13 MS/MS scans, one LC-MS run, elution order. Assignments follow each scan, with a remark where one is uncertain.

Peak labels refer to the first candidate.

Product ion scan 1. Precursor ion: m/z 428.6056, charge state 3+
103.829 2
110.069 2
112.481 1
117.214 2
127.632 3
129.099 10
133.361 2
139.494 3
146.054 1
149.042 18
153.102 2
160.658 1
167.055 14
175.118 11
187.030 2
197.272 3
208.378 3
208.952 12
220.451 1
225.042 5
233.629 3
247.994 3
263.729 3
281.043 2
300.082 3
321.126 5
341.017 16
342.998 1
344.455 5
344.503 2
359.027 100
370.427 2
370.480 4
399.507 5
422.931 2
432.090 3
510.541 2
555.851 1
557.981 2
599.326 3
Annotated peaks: nothing assigned
Best hit: no reliable match

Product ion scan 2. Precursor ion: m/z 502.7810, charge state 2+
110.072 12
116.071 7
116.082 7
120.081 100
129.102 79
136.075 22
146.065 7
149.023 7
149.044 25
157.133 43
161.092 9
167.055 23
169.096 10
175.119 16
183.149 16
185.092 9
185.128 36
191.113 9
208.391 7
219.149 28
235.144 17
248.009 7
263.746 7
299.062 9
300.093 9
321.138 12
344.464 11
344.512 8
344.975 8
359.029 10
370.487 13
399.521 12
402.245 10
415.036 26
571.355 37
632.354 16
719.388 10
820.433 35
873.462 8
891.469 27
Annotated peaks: 157.13 -> a2 | 185.13 -> b2 | 820.43 -> y8 | 891.47 -> y9 | 175.12 -> y1 | 719.39 -> y7 | 402.25 -> y4 | 873.46 -> y9-H2O
Best hit: LATAVM(+15.99)LGGR 0.85

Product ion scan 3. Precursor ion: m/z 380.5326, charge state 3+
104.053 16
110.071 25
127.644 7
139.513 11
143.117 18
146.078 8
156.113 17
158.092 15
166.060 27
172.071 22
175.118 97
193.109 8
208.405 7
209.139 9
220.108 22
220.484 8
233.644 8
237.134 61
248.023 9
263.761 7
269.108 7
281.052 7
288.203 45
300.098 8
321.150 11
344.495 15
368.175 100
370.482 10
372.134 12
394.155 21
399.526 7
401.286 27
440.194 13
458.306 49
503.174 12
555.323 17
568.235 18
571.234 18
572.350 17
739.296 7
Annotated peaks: 368.18 -> b3 | 175.12 -> y1 | 237.13 -> b2 | 458.31 -> y4 | 288.20 -> y2 | 401.29 -> y3 | 110.07 -> immonium H | 172.07 -> internal NG | 568.24 -> b5 | 555.32 -> y5-NH3 | 572.35 -> y5 | 104.05 -> immonium M | 158.09 -> y1-NH3 | 372.13 -> internal PCNG | 209.14 -> a2 | 269.11 -> internal HM | 739.30 -> b7
Best hit: VHMPCNGILR 0.99

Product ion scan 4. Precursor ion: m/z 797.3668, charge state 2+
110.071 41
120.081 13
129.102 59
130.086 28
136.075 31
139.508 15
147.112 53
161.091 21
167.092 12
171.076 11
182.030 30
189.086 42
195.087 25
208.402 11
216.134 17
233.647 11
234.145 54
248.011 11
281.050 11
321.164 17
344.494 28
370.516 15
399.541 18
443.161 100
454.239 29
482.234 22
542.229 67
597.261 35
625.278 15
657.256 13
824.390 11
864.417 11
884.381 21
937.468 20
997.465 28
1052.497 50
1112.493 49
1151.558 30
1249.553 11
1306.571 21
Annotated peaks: nothing assigned
Best hit: unassigned

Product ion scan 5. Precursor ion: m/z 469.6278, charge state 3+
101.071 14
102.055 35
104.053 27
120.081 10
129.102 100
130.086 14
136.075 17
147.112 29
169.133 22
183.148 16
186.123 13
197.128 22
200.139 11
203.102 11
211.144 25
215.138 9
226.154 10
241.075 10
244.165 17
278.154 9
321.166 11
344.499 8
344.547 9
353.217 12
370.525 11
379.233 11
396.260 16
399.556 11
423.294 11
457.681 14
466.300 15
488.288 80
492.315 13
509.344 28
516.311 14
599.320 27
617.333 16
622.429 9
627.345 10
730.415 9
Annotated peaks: nothing assigned
Best hit: no peptide assigned

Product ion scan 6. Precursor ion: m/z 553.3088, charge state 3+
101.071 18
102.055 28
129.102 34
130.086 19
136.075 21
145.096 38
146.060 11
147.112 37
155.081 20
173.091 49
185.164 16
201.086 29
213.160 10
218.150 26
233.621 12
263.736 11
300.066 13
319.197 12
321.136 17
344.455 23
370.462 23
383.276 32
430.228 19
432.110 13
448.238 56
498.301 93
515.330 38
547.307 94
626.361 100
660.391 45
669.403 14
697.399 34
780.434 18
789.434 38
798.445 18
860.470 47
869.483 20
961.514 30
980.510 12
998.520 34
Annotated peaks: 547.31 -> p-H2O+++ | 498.30 -> b4 | 448.24 -> y4 | 789.43 -> y7 | 147.11 -> y1 | 129.10 -> y1-H2O | 102.06 -> immonium E | 869.48 -> b8 | 430.23 -> y4-H2O | 130.09 -> y1-NH3 | 185.16 -> a2 | 213.16 -> b2
Best hit: VLERSNAVDLIVSDK 0.75; or VLERSNVADLIVSDK 0.15

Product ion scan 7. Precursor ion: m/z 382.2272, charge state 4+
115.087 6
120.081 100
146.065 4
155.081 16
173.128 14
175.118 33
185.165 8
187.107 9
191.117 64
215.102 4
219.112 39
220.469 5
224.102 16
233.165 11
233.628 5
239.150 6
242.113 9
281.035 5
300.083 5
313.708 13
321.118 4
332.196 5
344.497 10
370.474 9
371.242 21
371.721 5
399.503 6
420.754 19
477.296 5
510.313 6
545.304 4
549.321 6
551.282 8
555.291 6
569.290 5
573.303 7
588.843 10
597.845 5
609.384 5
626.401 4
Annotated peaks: 120.08 -> immonium F | 191.12 -> a2 | 219.11 -> b2 | 175.12 -> y1 | 371.24 -> y3 | 420.75 -> y7++ | 155.08 -> internal PG | 224.10 -> internal PGS-H2O | 313.71 -> y5++ | 588.84 -> y11-H2O++ | 187.11 -> internal VD-CO | 242.11 -> internal PGS | 573.30 -> b6 | 510.31 -> y4-NH3 | 555.29 -> b6-H2O | 549.32 -> y10++ | 609.38 -> y5-NH3 | 332.20 -> b3 | 477.30 -> y8++ | 569.29 -> internal PGSLVD | 597.85 -> y11++ | 215.10 -> internal VD | 626.40 -> y5 | 545.30 -> a6
Best hit: AFLPGSLVDVRPVR 0.99

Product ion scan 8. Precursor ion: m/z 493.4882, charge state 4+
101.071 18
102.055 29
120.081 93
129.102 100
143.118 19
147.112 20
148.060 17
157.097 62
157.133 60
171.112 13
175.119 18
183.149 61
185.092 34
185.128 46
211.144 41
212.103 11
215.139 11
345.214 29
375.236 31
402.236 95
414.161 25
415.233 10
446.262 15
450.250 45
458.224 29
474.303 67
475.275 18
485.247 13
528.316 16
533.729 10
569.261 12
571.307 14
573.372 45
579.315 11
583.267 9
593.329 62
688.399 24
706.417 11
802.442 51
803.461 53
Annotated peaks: nothing assigned
Best hit: unidentified

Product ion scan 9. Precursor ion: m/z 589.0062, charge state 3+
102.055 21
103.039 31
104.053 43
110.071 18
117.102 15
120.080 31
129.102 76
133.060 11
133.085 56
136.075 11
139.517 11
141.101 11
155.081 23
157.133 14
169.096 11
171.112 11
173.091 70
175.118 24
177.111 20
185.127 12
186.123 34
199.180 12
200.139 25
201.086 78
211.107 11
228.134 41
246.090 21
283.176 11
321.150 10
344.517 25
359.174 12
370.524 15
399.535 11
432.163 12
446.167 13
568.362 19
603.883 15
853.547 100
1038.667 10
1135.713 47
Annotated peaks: 853.55 -> y7 | 201.09 -> b2 | 173.09 -> a2 | 1135.71 -> y10 | 104.05 -> immonium M | 228.13 -> internal NI | 186.12 -> internal GK | 200.14 -> internal NI-CO | 175.12 -> y1 | 155.08 -> internal PG | 246.09 -> internal MN | 102.06 -> immonium E | 568.36 -> y10++ | 603.88 -> y11++ | 157.13 -> internal IA-CO | 446.17 -> b4 | 359.17 -> internal MNI | 185.13 -> internal IA | 141.10 -> internal AP-CO | 283.18 -> internal PGK | 169.10 -> internal AP | 1038.67 -> y9
Best hit: AEMNIAPGKPLELLLR 0.90

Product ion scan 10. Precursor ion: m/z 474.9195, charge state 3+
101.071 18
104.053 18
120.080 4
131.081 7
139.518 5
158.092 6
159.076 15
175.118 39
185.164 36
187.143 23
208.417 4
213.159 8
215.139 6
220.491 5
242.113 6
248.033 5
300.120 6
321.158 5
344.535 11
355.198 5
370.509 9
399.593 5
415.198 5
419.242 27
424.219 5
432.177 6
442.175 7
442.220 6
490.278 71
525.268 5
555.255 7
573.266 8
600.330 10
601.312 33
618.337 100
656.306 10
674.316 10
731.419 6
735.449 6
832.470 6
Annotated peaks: 618.34 -> y5 | 490.28 -> y4 | 175.12 -> y1 | 601.31 -> y5-NH3 | 419.24 -> y3 | 187.14 -> internal TL-CO | 101.07 -> immonium Q | 104.05 -> immonium M | 159.08 -> b2 | 674.32 -> b7-H2O | 573.27 -> b6-H2O | 131.08 -> a2 | 215.14 -> internal TL | 242.11 -> b3-H2O | 731.42 -> y6 | 832.47 -> y7 | 158.09 -> y1-NH3 | 355.20 -> b4-H2O
Best hit: TGTLSMTIQAMLR 0.99

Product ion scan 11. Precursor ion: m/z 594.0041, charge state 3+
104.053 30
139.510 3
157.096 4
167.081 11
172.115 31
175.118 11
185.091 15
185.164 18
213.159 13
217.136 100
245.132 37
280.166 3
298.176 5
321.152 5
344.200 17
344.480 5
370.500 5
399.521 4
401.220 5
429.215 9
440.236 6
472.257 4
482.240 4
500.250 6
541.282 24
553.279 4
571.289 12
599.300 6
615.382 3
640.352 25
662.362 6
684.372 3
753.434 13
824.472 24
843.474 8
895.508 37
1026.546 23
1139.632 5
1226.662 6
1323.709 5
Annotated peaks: nothing assigned
Best hit: not identified

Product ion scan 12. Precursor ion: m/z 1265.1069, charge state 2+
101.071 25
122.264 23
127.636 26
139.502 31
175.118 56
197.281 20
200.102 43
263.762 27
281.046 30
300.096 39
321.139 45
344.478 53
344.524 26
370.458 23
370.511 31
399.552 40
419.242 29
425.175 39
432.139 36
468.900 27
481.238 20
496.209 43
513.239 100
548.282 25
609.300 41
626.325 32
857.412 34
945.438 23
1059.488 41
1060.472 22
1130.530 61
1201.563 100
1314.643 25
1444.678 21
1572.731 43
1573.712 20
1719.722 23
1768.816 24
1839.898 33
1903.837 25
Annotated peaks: 513.24 -> b5 | 1201.56 -> y10 | 1130.53 -> y9 | 175.12 -> y1 | 1572.73 -> y13 | 496.21 -> b5-NH3 | 200.10 -> b2 | 609.30 -> b6-NH3 | 1059.49 -> y8 | 425.18 -> b4-NH3 | 1839.90 -> y16-CH4SO | 626.33 -> b6 | 419.24 -> y3 | 1314.64 -> y11 | 101.07 -> immonium Q | 548.28 -> y4 | 945.44 -> y7
Best hit: AQQNAIALM(+15.99)EEIAANFSYEMIR 0.99

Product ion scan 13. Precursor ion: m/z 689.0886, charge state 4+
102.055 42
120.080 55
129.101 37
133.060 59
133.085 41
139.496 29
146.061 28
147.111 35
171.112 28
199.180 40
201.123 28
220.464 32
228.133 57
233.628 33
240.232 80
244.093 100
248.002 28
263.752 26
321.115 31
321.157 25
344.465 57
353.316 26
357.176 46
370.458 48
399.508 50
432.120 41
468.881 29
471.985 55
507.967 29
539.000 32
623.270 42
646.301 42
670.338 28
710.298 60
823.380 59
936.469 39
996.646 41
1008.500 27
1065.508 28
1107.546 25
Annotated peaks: 244.09 -> b2 | 710.30 -> y6 | 823.38 -> y7 | 357.18 -> b3 | 623.27 -> y5 | 102.06 -> immonium E | 646.30 -> y6-CH4SO | 936.47 -> y8 | 129.10 -> y1-H2O | 147.11 -> y1 | 670.34 -> b6 | 1065.51 -> y9
Best hit: DQIIEAVAAM(+15.99)SVMDVVELISAM(+15.99)EEK 0.50; or DQIIEAVAAMSVM(+15.99)DVVELISAM(+15.99)EEK 0.40

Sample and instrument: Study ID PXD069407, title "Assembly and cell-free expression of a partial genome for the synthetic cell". The sample: material: cell-free expression reaction (PURE system); time: 16 h at 37 °C; extract: tryptic digest. Proteins were digested with trypsin. Instrument = Q Exactive.